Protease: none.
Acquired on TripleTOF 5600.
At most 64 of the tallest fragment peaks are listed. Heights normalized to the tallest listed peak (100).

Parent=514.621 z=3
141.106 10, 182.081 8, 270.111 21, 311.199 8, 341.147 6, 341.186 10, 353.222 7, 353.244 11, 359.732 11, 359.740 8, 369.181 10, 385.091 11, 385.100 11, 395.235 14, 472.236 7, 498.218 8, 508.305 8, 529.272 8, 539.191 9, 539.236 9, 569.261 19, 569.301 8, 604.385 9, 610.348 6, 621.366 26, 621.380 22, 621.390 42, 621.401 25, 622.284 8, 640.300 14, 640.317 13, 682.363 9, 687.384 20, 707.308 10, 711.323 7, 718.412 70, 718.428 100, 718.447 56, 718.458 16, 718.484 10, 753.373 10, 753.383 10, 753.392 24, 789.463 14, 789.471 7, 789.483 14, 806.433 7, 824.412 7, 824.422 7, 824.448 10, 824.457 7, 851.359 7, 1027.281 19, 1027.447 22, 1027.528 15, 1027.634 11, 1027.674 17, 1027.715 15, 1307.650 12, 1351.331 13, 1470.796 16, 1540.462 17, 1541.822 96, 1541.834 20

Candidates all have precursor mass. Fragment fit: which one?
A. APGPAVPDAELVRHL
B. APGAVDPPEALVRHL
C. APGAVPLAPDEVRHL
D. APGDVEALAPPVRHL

D fits best.

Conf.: secure, 99%
Fragment matches:
621.380,y5
311.199,y5++
718.428,y6 +P
789.471,y7 +A
395.235,y7++
687.384,y13++
1470.796,y14 +P
341.147,b4
569.261,b6 +VE
640.300,b7 +A
753.373,b8 +L
824.412,b9 +A
622.284,b7-H2O
1541.834,precursor
498.218,PGDVE internal